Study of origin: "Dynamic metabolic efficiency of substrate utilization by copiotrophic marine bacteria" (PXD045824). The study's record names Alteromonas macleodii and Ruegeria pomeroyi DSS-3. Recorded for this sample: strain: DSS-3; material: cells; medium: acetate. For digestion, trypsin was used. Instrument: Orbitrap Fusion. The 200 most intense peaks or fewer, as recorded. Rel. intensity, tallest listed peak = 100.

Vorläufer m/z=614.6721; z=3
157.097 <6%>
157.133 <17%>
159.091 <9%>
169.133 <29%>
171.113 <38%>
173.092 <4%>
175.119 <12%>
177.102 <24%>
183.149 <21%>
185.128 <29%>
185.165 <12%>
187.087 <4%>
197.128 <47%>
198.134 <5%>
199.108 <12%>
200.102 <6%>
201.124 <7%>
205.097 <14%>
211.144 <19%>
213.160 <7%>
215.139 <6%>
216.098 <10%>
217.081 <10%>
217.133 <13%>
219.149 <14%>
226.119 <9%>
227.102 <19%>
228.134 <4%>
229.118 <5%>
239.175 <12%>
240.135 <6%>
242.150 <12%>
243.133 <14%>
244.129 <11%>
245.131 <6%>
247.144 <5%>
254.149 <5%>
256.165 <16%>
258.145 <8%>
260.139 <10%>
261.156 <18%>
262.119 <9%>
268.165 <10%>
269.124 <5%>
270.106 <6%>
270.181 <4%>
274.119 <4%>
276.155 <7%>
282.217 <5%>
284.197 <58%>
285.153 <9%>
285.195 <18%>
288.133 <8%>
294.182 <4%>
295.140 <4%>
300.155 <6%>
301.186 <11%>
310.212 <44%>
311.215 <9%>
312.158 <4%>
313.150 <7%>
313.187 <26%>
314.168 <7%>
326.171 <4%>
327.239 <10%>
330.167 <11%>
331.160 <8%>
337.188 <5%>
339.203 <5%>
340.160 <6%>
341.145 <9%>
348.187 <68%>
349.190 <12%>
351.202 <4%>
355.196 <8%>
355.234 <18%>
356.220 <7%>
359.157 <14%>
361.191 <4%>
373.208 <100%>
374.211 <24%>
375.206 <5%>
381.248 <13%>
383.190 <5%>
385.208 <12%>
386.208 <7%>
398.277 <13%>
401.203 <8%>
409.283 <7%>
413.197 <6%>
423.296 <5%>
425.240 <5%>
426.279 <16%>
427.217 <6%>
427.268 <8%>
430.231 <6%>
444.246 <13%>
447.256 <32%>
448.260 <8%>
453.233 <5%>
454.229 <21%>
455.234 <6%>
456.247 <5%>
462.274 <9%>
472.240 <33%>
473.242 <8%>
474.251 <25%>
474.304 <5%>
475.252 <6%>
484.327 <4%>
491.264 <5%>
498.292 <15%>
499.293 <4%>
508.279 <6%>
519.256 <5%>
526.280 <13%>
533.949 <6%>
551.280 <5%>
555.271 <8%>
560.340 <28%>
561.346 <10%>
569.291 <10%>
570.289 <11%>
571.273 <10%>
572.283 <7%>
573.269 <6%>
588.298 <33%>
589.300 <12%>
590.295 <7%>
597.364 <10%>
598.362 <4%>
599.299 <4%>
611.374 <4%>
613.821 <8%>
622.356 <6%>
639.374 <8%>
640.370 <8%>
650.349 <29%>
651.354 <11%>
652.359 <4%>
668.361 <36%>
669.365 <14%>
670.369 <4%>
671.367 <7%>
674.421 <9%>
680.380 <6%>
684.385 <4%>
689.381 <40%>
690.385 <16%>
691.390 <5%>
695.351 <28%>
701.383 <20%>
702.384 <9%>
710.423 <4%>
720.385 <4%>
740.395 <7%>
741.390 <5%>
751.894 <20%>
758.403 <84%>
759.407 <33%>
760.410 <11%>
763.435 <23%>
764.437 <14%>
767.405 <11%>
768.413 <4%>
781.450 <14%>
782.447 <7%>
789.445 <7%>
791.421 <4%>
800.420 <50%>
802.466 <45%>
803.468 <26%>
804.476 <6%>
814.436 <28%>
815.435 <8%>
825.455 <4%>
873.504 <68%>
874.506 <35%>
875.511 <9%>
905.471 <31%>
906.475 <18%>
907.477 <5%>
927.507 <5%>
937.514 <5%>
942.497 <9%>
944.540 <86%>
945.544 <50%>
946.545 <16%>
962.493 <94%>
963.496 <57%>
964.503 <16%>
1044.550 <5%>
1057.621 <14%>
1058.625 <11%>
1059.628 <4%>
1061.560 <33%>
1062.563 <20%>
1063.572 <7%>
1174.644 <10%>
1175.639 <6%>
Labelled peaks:
mz,ion
276.155,y2 +EK
373.208,y3 +P
474.251,y4 +T
588.298,y5 +N
701.383,y6 +I
758.403,y7 +G
905.471,y8 +F
962.493,y9 +G
1061.560,y10 +V
1174.644,y11 +I
244.129,b3 +AAT
359.157,b4 +D
472.240,b5 +L
569.291,b6 +P
668.361,b7 +V
781.450,b8 +I
258.145,y2-H2O
355.196,y3-H2O
456.247,y4-H2O
229.118,y4-NH3++
570.289,y5-H2O
571.273,y5-NH3
740.395,y7-H2O
226.119,b3-H2O
341.145,b4-H2O
454.229,b5-H2O
551.280,b6-H2O
650.349,b7-H2O
763.435,b8-H2O
331.160,a4
444.246,a5
640.370,a7
262.119,int GFG
270.181,int IVG
285.153,int GIN
295.140,int NTP-H2O
310.212,int LPV
313.150,int NTP
326.171,int DLP
330.167,int TDL
401.203,int ATDL
409.283,int PVIV
423.296,int LPVI
425.240,int DLPV
427.217,int TDLP
311.215,int LPV isotope
374.211,y3 isotope
455.234,b5-H2O isotope
473.242,b5 isotope
475.252,y4 isotope
589.300,y5 isotope
651.354,b7-H2O isotope
652.359,b7-H2O 2nd isotope
669.365,b7 isotope
670.369,b7 2nd isotope
702.384,y6 isotope
759.407,y7 isotope
760.410,y7 2nd isotope
764.437,b8-H2O isotope
782.447,b8 isotope
906.475,y8 isotope
907.477,y8 2nd isotope
963.496,y9 isotope
964.503,y9 2nd isotope
1062.563,y10 isotope
1063.572,y10 2nd isotope
1175.639,y11 isotope
ID: AATDLPVIVGFGINTPEK (very strong)
PTMs: none
Monoisotopic mass: 1840.9935 Da
Mass error: +0.5 ppm
Intensity explained: 39%
Source protein: Tryptophan synthase alpha chain (trpA, Q5LV87)
Position in protein: 202-219
Protein's organism: Ruegeria pomeroyi
Neutral mass: 1840.994 Da
Order not shown by the fragments: A1-T3, E17-K18